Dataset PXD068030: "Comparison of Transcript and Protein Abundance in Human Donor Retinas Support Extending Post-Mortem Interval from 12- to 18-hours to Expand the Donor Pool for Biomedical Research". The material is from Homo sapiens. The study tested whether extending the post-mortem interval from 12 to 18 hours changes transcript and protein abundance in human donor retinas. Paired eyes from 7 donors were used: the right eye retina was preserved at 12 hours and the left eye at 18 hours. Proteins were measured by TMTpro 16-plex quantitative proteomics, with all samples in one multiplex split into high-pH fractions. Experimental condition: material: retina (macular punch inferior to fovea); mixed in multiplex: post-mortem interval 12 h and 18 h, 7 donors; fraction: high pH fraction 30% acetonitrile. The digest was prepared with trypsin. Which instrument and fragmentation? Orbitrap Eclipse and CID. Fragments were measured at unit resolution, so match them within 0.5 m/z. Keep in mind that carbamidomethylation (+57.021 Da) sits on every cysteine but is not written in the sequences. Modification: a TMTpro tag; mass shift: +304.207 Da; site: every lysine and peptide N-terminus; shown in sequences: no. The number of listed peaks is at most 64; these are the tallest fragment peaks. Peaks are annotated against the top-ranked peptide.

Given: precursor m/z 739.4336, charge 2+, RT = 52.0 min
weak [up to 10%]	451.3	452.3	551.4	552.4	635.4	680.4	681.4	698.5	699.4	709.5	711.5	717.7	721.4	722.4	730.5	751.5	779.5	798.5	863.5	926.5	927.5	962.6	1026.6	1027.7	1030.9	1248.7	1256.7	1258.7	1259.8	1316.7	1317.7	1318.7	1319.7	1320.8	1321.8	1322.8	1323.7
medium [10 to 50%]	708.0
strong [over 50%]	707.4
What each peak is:
- 451.3: y1
- 552.4: y2
- 699.4: y3
- 798.5: y4
- 927.5: y5
- 1026.6: y6
- 452.3: b1
- 551.4: b2
- 680.4: b3
- 779.5: b4
- 926.5: b5
- 730.5: parent-H2O 2+
What it could be:
- FVEVM[+15.9949]TK: 90%
Modifications: oxidation on M5 | Share of listed intensity explained: 17% | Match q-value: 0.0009 | Order not fixed by the main ion series: none